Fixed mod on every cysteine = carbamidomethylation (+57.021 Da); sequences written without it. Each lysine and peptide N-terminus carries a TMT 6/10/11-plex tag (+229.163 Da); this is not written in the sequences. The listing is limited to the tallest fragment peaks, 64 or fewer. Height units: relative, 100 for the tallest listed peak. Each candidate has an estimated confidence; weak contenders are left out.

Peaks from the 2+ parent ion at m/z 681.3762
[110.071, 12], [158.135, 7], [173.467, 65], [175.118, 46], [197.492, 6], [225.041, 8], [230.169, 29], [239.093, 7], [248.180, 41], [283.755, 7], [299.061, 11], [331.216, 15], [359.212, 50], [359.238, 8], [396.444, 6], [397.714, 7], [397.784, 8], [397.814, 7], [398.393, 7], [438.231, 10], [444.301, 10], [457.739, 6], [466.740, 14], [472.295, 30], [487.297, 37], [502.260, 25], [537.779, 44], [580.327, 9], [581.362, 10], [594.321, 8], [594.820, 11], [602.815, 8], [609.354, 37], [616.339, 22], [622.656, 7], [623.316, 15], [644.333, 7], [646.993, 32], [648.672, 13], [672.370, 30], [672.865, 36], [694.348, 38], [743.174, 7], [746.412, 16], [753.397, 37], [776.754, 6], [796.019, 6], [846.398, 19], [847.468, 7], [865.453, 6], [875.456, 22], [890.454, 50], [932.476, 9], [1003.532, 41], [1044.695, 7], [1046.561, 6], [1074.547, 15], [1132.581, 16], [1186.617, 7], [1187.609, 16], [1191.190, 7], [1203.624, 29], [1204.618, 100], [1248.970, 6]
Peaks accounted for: y1 = 175.118, y3 = 359.238, y5 = 487.297, y6 = 616.339, y7 = 753.397, y8 = 890.454, b1 = 359.212, b2 = 472.295, b3 = 609.354, b4 = 746.412, b5 = 875.456, b5 2+ = 438.231, b6 = 932.476, b6 2+ = 466.740, b7 2+ = 502.260, b8 = 1074.547, b8 2+ = 537.779, b9 2+ = 594.321, b6-H2O 2+ = 457.739, a1 = 331.216, a2 = 444.301, a3 = 581.362, a8 = 1046.561, precursor-H2O 2+ = 672.370, precursor-NH3 2+ = 672.865, H immonium = 110.071, tag ion = 230.169, b9 2+ M+1 = 594.820
Sequence: ELHHEGAAIR
Estimated confidence: 99%
Alternative assignments: n/a
Bond coverage: 9 of 9; Source protein: Putative oxysterol binding protein (CTHT_0051110, G0SDA8); Location: 1941-1950; Organism: Chaetomium thermophilum; Observed mass: 1360.738 Da

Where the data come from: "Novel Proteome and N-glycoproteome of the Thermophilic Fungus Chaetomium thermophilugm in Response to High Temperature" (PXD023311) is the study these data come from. Taxon: Thermochaetoides thermophila. Experimental condition: strain: CGMCC 3.17990; material: mycelium; medium: CCM medium; time: 3 days growth; temperature: 30, 50 and 55 °C mixed in one TMT set; fraction: 7. Enzymatic digestion was performed using trypsin. Tandem mass spectra were obtained on Q Exactive Plus by means of HCD fragmentation.